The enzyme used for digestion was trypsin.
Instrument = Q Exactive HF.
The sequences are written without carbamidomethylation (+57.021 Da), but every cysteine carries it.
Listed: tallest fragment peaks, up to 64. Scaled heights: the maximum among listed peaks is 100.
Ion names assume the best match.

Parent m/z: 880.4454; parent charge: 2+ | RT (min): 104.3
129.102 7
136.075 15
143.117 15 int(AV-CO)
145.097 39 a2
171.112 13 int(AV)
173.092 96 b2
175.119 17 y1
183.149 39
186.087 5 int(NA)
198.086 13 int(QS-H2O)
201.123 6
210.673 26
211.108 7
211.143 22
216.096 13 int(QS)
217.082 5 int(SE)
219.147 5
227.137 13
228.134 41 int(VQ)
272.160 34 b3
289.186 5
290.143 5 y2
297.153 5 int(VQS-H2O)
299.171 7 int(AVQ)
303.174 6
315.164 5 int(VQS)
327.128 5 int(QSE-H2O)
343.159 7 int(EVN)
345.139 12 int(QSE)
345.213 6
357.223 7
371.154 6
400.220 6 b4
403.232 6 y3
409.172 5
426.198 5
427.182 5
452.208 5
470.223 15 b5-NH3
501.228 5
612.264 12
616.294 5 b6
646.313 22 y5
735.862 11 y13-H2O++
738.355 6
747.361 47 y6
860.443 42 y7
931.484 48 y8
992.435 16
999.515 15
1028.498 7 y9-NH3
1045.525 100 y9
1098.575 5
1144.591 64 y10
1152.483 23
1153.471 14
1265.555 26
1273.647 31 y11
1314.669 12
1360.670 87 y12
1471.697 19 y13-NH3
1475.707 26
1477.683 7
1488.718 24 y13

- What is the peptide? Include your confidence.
    TAVQSEVNALTNELS[+27.9949]R 0.90

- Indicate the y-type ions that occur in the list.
  y1, y2, y3, y5, y6, y7, y8, y9, y10, y11, y12 and y13.

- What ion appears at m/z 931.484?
  The signal at m/z 931.484 corresponds to y8, namely the last 8 residues (ALTNELSR), charge 1+.

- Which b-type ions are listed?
  b2, b3, b4 and b6.

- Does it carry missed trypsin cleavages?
  Missed sites: 0.